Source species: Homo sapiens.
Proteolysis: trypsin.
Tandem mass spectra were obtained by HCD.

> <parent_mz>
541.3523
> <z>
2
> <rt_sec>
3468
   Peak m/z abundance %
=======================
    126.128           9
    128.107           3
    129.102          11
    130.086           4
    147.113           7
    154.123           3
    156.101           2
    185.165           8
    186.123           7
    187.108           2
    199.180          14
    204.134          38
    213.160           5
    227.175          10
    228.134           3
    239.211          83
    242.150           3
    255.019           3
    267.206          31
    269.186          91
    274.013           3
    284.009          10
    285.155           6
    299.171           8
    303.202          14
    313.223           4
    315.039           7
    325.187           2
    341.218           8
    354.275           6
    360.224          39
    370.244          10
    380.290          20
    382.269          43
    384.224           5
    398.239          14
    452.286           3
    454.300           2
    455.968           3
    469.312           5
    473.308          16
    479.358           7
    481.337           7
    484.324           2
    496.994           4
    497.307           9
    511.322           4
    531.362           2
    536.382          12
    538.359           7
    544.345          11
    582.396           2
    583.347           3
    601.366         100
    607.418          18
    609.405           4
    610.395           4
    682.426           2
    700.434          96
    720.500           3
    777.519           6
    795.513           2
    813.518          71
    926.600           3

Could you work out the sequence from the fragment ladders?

With a charge of 2+, the precursor at m/z 541.3523 amounts to 1080.690 Da as a neutral molecule.

y-ion series, C-terminus onward, starting at 19.018 (water plus a proton):
y1 147.113: +128.095 = K
y2 204.134: +57.021 = G
y3 303.202: +99.068 = V
y4 360.224: +57.022 = G
y5 473.308: +113.084 = L/I
y6 544.345: +71.037 = A
y7 601.366: +57.021 = G
y8 700.434: +99.068 = V
y9 813.518: +113.084 = L/I
y10 926.600: +113.082 = L/I
Difference between MH+ and the last y ion: 155.10 = L/I with the terminal +42.01

Reading the b ions from the N-terminus, with a proton (1.007) as the start:
b1 156.101: +155.094 = L/I with the terminal +42.01
b2 269.186: +113.085 = L/I
b3 382.269: +113.083 = L/I
b4 481.337: +99.068 = V
b5 538.359: +57.022 = G

Peptide match [+42.0106]-LIIVGAIGVGK; calc. mass 1080.691 Da. The mass differences alone cannot distinguish L from I.

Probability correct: 99%
Peak annotations: 128.107 -> a1 | 129.102 -> y1-H2O | 130.086 -> y1-NH3 | 147.113 -> y1 | 156.101 -> b1 | 185.165 -> int(IV-CO) | 186.123 -> y2-H2O | 187.108 -> y2-NH3 | 199.180 -> int(II-CO) | 204.134 -> y2 | 213.160 -> int(IV) | 227.175 -> int(II) | 228.134 -> int(VGA) | 242.150 -> int(GAI) | 269.186 -> b2 | 299.171 -> int(GAIG) | 303.202 -> y3 | 341.218 -> int(IVGA) | 354.275 -> a3 | 360.224 -> y4 | 382.269 -> b3 | 473.308 -> y5 | 481.337 -> b4 | 538.359 -> b5 | 544.345 -> y6 | 601.366 -> y7 | 700.434 -> y8 | 813.518 -> y9 | 926.600 -> y10